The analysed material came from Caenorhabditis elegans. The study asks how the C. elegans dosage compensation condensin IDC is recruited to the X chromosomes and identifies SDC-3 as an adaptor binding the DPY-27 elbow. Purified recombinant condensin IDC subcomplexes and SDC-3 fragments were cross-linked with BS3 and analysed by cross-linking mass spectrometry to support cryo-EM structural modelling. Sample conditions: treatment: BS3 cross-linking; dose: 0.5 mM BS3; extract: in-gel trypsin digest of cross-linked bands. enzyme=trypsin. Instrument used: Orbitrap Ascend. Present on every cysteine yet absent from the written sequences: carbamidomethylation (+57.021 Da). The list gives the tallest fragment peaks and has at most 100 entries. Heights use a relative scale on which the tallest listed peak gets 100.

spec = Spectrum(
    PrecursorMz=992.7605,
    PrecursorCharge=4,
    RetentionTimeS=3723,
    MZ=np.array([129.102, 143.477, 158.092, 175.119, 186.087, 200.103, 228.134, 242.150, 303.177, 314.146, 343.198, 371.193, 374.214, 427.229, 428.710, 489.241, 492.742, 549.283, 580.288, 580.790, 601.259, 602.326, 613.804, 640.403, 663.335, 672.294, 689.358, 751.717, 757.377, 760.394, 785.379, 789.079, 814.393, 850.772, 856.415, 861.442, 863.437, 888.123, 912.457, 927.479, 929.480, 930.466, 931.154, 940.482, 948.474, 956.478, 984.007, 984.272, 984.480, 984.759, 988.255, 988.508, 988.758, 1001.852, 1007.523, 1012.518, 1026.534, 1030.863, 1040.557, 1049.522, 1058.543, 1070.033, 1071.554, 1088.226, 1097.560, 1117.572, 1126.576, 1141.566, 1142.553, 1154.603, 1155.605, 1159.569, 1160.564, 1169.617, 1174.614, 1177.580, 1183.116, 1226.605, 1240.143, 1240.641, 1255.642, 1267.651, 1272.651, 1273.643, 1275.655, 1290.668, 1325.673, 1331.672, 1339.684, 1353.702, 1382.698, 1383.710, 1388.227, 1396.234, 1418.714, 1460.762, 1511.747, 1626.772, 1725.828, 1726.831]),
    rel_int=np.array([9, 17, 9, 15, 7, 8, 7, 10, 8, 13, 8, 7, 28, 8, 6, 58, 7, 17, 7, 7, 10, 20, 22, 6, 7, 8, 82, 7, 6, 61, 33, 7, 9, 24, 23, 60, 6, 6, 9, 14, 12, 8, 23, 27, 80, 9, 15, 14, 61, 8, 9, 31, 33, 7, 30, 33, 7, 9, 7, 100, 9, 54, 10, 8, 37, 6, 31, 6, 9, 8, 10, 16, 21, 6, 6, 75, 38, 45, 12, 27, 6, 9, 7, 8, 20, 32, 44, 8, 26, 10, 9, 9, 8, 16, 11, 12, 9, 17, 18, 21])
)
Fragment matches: none
Rank 1: unidentified